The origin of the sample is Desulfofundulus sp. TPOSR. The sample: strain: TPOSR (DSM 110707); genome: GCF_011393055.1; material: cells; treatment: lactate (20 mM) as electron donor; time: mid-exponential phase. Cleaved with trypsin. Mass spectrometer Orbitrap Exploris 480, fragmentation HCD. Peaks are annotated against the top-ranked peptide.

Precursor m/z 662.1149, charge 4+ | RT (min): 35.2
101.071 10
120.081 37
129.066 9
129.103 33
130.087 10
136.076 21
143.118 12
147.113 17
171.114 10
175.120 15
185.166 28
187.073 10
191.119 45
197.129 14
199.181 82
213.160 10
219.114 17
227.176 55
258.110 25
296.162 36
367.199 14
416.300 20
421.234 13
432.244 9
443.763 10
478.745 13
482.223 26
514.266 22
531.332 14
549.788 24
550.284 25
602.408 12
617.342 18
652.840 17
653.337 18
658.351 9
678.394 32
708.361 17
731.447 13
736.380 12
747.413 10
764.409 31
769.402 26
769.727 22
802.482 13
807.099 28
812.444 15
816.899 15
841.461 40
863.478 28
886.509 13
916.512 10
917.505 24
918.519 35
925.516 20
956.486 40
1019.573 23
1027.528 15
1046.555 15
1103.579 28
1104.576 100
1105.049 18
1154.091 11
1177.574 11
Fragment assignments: 147.113: y1 +K | 617.342: y5 | 764.409: y6 +F | 863.478: y7 +V | 432.244: y7²⁺ | 1019.573: y9 +GV | 1046.555: y19²⁺ | 736.380: y20³⁺ +D | 769.402: y21³⁺ +V | 807.099: y22³⁺ +I | 227.176: b2 +II | 129.103: y1-H2O | 130.087: y1-NH3 | 199.181: a2 | 101.071: Imm-Q | 120.081: Imm-F
Ranked matches:
  IIIVDTTLRDGEQTAGVVFANREK 90%
Mods: none
Elemental formula: C115H193N33O38
Matched intensity: 31%
Cleavages seen: 9 of 23
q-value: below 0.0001
Order taken from the database: T6-A15, G16-V17, A20-E23